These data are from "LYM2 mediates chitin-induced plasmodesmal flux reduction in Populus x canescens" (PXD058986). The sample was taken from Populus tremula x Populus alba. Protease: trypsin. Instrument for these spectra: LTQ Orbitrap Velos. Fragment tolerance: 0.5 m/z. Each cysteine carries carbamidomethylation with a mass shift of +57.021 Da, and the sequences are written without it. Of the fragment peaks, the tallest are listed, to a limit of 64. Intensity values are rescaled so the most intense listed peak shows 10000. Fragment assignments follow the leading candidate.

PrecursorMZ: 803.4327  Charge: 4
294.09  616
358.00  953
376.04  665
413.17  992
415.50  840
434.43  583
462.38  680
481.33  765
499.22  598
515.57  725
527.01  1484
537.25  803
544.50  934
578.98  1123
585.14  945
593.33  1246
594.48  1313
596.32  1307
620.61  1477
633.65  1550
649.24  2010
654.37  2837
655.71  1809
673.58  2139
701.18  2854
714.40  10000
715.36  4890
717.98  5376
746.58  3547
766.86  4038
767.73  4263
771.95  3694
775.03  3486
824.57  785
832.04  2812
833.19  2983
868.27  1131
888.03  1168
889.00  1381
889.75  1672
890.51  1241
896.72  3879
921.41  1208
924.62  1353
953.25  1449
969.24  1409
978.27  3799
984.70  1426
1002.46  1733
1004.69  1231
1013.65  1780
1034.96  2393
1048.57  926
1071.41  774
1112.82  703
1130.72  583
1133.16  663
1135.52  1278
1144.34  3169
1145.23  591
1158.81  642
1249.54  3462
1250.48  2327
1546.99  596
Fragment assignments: 714.40: y7+, 358.00: y7++, 924.62: y9+, 1112.82: y11+, 717.98: y14++, 832.04: y16++, 896.72: y17++, 978.27: y18++, 1013.65: y19++, 824.57: b8+, 413.17: b8++, 921.41: b9+, 593.33: b11++, 889.00: b16++, 953.25: b17++, 1144.34: b21++, 1249.54: b23++, 969.24: y18-H2O++, 1004.69: y19-H2O++, 596.32: a6+ or y12-H2O++, 715.36: y7+ isotope
Best hit: AVVTRPLSPYTAYEDLKPPTSPIPTQPSGK
Certainty: good
Modifications: none
Chemical formula: C146H232N36O45
Monoisotopic mass: 3209.6972 Da
Precursor error: +1.4 ppm
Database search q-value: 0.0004
Observed mass: 3209.702 Da
Residues the ladder does not order: A1-S8, Y10-T11, D15-L16, T20-S21, P22-I23, P24-K30